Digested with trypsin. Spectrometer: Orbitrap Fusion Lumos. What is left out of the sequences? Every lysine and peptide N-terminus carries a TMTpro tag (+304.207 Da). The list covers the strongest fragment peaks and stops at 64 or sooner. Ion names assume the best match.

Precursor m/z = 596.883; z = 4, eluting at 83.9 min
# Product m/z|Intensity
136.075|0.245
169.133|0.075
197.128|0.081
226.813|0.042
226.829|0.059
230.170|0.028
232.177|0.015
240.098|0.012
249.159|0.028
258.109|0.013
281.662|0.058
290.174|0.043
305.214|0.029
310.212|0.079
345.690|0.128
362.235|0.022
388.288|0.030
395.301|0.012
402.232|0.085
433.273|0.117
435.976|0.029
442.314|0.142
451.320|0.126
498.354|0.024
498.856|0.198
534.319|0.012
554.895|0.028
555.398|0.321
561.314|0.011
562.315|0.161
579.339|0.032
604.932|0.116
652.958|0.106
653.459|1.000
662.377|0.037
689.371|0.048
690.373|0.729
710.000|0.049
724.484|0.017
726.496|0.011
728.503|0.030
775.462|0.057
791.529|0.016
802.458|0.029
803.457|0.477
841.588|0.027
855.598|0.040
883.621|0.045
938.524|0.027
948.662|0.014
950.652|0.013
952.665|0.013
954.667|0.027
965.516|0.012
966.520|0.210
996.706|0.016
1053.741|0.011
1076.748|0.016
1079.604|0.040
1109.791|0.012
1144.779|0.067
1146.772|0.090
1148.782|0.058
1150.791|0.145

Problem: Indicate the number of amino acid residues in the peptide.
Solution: A total of 13 residues.

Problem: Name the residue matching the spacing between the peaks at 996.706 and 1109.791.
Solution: Observed difference: 113.085. Matching residue: leucine or isoleucine (L/I). Residue mass: 113.084.

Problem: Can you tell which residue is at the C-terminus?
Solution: Lysine (K).

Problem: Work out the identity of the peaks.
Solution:
y1 +K 451.32
y2 +K 883.62
y2++ 442.31
y3 +I 996.71
y3++ 498.86
y4 +L 1109.79
y4++ 555.40
y5++ +V 604.93
y6++ +P 653.46
y6+++ 435.98
y7++ +I 710.00
y8++ +Y 791.53
b1 +G 362.24
b2 +A 433.27
b3 +E 562.32
b4 +Q 690.37
b5 +I 803.46
b6 +Y 966.52
b7 +I 1079.60
a3 534.32
a4 662.38
a5 775.46
a6 938.52
int. PV-CO 169.13
int. PV 197.13
int. EQ-H2O 240.10
int. EQ 258.11
int. IPV 310.21
int. PVLIK 855.60
imm(Y) 136.08
cleaved tag 305.21

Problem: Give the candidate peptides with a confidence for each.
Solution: GAEQIYIPVLIKK [0.99]

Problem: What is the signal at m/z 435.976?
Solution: The peak at m/z 435.976 belongs to y6+++, i.e. the last 6 residues (PVLIKK), charge 3+.

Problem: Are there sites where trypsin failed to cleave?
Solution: 1, after K12.

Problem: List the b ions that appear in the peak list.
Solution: b1, b2, b3, b4, b5, b6 and b7.

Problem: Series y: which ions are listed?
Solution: y1, y2, y3, y4, y5, y6, y7 and y8.